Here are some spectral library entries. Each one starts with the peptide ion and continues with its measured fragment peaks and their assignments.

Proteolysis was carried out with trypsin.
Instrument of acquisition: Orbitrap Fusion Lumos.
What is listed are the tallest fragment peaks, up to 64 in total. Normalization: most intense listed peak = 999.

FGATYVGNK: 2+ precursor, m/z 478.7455
110.071 33
119.082 39
120.081 999 imm F
129.102 150 y(1)-H2O
136.076 118 imm Y
143.118 28
147.113 71 y(1)
175.119 113
177.103 165 a(2)
184.072 27
205.097 426 b(2)
212.067 40
212.104 33 internal GAT-H2O
226.119 45
229.093 117
230.114 68 internal GAT
235.144 43 internal YV-CO
237.124 57 internal TY-CO
244.130 30 y(2)-NH3
261.156 95 y(2)
263.139 38 internal YV
265.120 69 internal TY
276.135 67 b(3)
283.141 66
288.204 42
301.151 38 y(3)-NH3
317.176 30
318.178 293 y(3)
328.163 36
347.173 28
359.172 30 b(4)-H2O
365.184 32
375.167 80
393.179 51 internal GATY
400.220 41 y(4)-NH3
417.247 310 y(4)
447.218 35
474.235 29
492.246 29
502.274 60
532.273 29
556.322 28
580.310 216 y(5)
629.326 310
639.333 136
669.408 50
681.357 228 y(6)
728.392 51
752.396 165 y(7)
754.495 37
791.386 36
791.406 94 y(8)-H2O
800.501 35
803.376 44
809.415 482 y(8)
821.390 50
851.406 92
863.402 58
881.417 88
895.429 34
911.428 59
939.574 123
956.604 595
1187.534 50
Probability: 0.99

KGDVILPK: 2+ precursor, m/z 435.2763
101.107 32 a(1)
104.053 41
120.081 80
129.102 312 y(1)-H2O
130.086 62 y(1)-NH3
133.043 61
136.076 45
147.113 195 y(1)
153.066 39
158.093 24
169.134 81
171.076 331
175.119 209
197.128 52
213.069 28
216.098 132
219.080 240
221.642 32
226.155 193 y(2)-H2O
233.165 24
241.064 41
244.165 999 y(2)
268.166 44
272.124 135 internal GDV
283.141 30 b(3)-H2O
284.124 38 b(3)-NH3
301.151 57 b(3)
313.186 52
328.188 30 internal DVI
355.200 68
357.159 110
357.211 32
357.250 53 y(3)
359.203 31
372.224 60 a(4)
373.219 31
379.161 27
383.192 120 b(4)-NH3
385.208 144 internal GDVI
396.224 27
400.220 93 b(4)
407.228 116
414.233 35
425.252 37
442.277 259
468.281 57
485.308 146 a(5)
495.296 26 b(5)-H2O
496.277 106 b(5)-NH3
498.293 37
501.313 58
513.308 504 b(5)
518.262 26
581.364 25
593.305 46
598.390 113 a(6)
609.361 34 b(6)-NH3
612.380 278
622.322 228
626.386 161 b(6)
684.363 42
709.430 86
741.450 163 y(7)
852.519 55
Probability: 0.99

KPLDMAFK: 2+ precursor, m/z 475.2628
101.066 57
110.071 50
120.080 999 imm F
129.066 35
129.102 149 y(1)-H2O
130.086 67 y(1)-NH3
136.075 516
147.112 143 y(1)
175.119 116
197.128 17
201.123 45
203.101 21
207.113 24
215.139 26
231.113 54
234.145 184
235.108 26
240.098 81
248.140 25
258.109 122
265.119 44
272.176 23
276.134 31
283.145 420
293.114 59
310.177 30
311.140 48
326.173 24 internal PLD
344.148 24
363.165 17
363.204 23
378.200 52
381.215 280
387.168 61
405.180 30
421.173 118
431.261 53
440.192 28
457.217 47 internal PLDM
461.250 24
479.263 17
491.268 87
492.249 129
509.274 121
528.251 20 internal PLDMA
540.251 17
544.279 18
568.244 36
574.337 18
603.285 30
611.290 23 y(5)
620.305 218
638.318 436
651.323 22
655.306 23
656.332 17
702.404 29
719.396 35
724.374 22 y(6)
783.370 27
784.358 23
801.383 400
821.428 81 y(7)
834.428 94
Probability: 0.99